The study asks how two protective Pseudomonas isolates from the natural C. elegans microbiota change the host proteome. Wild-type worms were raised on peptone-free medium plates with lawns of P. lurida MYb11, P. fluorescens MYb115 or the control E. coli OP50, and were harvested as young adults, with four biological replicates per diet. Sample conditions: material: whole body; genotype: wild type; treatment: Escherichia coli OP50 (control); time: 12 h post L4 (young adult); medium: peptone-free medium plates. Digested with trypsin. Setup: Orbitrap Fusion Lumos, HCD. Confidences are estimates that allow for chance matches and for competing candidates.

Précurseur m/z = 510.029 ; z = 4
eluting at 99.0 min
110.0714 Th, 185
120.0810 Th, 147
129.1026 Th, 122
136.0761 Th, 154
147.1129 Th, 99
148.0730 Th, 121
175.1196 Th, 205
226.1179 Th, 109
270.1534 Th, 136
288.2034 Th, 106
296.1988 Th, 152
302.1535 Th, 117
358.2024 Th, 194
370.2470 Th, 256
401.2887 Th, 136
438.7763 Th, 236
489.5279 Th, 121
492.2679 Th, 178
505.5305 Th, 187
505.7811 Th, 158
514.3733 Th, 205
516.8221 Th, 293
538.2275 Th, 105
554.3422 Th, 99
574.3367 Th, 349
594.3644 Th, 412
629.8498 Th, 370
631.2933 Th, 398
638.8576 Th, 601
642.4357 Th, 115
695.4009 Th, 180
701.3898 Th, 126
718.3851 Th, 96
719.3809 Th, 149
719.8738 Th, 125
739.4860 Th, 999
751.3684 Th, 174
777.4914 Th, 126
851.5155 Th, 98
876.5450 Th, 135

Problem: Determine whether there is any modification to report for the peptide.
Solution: Yes. Modification list: oxidation on M2.

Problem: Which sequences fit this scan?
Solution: QM[Oxidation]KPFIEDGVHPQLLIR - secure, 99%

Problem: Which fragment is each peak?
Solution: immonium H = 110.07 | immonium F = 120.08 | y1 = 175.12 | internal PQ = 226.12 | y2 = 288.20 | y6^2 = 370.25 | y3 = 401.29 | y7^2 = 438.78 | parent-H2O^4 = 505.53 | parent-H2O^4 isotope = 505.78 | y4 = 514.37 | y9^2 = 516.82 | y10^2 = 574.34 | y11-H2O^2 = 629.85 | b5-NH3 = 631.29 | y11^2 = 638.86 | y5 = 642.44 | y12^2 = 695.40 | y6 = 739.49 | y7 = 876.55

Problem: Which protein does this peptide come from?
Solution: T-complex protein 1 subunit eta (cct-7, Q9TZS5), residues 107 to 123.

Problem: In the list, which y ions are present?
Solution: y1, y2, y3, y4, y5, y6, y7, y9, y10, y11 and y12.

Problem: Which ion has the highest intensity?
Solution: What appears at m/z 739.4860 is y6, namely the last 6 residues (PQLLIR), charge 1+.